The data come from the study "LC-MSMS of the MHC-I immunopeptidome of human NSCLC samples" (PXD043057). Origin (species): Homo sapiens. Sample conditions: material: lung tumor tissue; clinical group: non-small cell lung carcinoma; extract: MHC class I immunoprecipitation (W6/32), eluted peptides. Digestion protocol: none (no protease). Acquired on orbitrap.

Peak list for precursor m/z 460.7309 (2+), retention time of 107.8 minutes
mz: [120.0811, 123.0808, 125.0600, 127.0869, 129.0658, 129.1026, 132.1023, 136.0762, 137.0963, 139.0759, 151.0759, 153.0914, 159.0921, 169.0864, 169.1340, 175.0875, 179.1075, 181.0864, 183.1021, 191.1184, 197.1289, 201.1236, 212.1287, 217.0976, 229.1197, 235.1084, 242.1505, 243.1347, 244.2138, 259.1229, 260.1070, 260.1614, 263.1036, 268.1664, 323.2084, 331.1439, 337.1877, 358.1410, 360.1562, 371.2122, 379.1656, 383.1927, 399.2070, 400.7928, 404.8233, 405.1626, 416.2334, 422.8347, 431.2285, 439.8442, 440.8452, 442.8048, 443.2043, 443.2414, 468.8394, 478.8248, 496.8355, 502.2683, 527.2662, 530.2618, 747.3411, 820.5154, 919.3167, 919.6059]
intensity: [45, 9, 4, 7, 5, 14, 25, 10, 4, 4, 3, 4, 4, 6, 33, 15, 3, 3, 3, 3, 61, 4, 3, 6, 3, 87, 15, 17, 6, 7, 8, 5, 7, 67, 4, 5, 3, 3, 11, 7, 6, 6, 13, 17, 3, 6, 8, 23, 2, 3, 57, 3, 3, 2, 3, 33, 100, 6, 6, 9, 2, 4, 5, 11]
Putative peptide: DFPVAMQI
Posterior probability: 0.95
Modified residues: none | Theoretical neutral mass: 919.4473 Da | Precursor mass error: -0.1 ppm | Explained intensity: 37% | Neutral mass: 919.447 Da
Ion assignments:
m/z 120.0811: immonium F
m/z 132.1023: y1
m/z 235.1084: a2
m/z 242.1505: y2-H2O
m/z 243.1347: y2-NH3
m/z 260.1614: y2
m/z 263.1036: b2
m/z 268.1664: PVA internal
m/z 331.1439: AMQ internal
m/z 360.1562: b3
m/z 399.2070: PVAM internal
m/z 502.2683: a5
m/z 527.2662: PVAMQ internal
m/z 530.2618: b5